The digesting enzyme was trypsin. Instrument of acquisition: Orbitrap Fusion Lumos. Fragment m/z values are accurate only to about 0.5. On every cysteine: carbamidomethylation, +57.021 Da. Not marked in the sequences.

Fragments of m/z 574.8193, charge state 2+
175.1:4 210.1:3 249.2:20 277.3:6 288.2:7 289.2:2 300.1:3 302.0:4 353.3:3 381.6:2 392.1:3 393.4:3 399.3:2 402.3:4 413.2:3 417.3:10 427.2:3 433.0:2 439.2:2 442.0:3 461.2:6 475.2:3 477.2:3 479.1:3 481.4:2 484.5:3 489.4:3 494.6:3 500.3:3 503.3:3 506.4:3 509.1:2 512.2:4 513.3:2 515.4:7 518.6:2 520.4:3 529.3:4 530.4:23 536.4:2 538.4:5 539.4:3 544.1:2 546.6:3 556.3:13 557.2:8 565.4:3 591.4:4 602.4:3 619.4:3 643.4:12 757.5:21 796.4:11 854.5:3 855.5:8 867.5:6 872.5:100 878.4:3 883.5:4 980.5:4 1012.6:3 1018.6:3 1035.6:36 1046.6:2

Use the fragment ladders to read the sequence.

The precursor ion at m/z 574.8193 carries charge 2+, so its neutral mass is 1147.624 Da.

y series, C-terminal end first, starting from the mass of water plus a proton (19.018):
y1 175.1: +156.1 = R
y2 288.2: +113.1 = L/I
y3 417.3: +129.1 = E
y4 530.4: +113.1 = L/I
y5 643.4: +113.0 = L/I
y6 757.5: +114.1 = N
y7 872.5: +115.0 = D
y8 1035.6: +163.1 = Y
Step from the last y ion to MH+: 113.0 = L/I

b ladder (N-terminus first), start = proton (1.007):
b2 277.3: +276.3 = a mass that would fit E + F, or E + M(+15.99), or L/I + Y
b3 392.1: +114.8 = D
b4 506.4: +114.3 = N
b5 619.4: +113.0 = L/I

LYDNLLELR matches; calculated mass 1147.624 Da. Telling L from I takes more than these masses.

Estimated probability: 0.99
Peak identities: y1 175.1, a2 249.2, b2 277.3, y2 288.2, b3 392.1, y3-H2O 399.3, y3 417.3, b4 506.4, y4 530.4, a5 591.4, b5-NH3 602.4, b5 619.4, y5 643.4, y6 757.5, y7-H2O 854.5, y7-NH3 855.5, y7 872.5, y8-NH3 1018.6, y8 1035.6